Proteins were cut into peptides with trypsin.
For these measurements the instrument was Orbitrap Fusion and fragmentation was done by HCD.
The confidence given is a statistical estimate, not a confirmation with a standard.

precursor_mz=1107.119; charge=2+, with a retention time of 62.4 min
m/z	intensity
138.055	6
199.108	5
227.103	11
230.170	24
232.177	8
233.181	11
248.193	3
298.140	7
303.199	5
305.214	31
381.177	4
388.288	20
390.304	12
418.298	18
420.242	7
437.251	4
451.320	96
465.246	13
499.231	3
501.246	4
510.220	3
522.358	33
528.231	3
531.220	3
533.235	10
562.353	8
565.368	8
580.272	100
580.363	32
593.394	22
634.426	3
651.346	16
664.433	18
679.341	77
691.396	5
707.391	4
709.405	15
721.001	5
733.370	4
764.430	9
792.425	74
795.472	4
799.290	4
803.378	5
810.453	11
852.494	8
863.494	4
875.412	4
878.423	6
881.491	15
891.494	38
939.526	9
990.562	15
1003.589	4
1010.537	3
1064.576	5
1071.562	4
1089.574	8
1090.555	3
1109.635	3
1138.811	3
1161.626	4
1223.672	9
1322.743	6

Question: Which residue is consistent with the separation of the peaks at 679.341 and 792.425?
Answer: The spacing comes out at 113.084. That corresponds to leucine or isoleucine (L/I), residue mass 113.084.

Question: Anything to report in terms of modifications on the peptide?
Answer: Yes. Mods: a TMTpro tag on the N-terminus, carbamidomethylation on C1 and a TMTpro tag on K17.

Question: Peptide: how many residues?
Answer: Residues: 17.

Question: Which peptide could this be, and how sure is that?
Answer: (+304.21)-C(+57.02)DVIVVGGGISGMAAAK(+304.21) (confidence 0.99)

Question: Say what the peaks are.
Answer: b2+ = 580.27, y1+ = 451.32, b3+ = 679.34, b4+ = 792.43, b5+ = 891.49, y2+ = 522.36, intact tag = 305.21, y3+ = 593.39, y4+ = 664.43, a3+ = 651.35, b6+ = 990.56, b1+ = 465.25, y11+ = 1223.67, a4+ = 764.43, y7+ = 939.53, y6+ = 852.49, y12+ = 1322.74, y5+ = 795.47, a5+ = 863.49, b9+ = 1161.63, a1+ = 437.25, y9+ = 1109.64

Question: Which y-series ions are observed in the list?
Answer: y1, y2, y3, y4, y5, y6, y7, y9, y11 and y12.

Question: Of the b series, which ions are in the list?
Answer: b1, b2, b3, b4, b5, b6 and b9.

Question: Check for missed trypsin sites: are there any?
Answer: Missed sites: 0.